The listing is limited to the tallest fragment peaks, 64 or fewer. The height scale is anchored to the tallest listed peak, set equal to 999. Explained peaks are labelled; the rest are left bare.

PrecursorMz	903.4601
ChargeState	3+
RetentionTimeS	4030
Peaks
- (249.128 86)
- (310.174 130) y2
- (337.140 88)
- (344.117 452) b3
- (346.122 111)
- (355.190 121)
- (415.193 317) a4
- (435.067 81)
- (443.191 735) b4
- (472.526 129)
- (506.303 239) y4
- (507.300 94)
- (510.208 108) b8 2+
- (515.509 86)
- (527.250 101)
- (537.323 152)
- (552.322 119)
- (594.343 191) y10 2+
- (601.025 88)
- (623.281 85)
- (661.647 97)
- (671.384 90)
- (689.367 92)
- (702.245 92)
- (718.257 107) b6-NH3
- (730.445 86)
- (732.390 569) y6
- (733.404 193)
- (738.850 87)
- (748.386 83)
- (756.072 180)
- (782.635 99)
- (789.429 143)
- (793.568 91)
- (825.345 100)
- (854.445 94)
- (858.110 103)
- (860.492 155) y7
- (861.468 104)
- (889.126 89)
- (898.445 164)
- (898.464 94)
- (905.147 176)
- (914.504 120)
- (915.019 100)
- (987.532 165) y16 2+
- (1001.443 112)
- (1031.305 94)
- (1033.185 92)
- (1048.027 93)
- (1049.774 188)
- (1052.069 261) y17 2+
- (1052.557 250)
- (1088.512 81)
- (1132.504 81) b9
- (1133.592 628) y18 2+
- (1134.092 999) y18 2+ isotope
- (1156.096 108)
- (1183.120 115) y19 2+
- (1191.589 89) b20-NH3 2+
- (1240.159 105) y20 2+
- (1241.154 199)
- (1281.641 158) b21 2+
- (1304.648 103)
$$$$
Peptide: (cam)-GDNVYEFHLEFLDLVKPEPVYK (confidence 0.70)
Observed mass: 2707.358 Da

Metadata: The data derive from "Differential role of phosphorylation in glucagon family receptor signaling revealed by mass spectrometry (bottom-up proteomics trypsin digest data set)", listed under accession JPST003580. Organism(s): Homo sapiens. Recorded for this sample: strain: FreeStyle 293-F; material: cells; treatment: vehicle (DMSO); time: 10 min. Proteins were subjected to digestion with trypsin.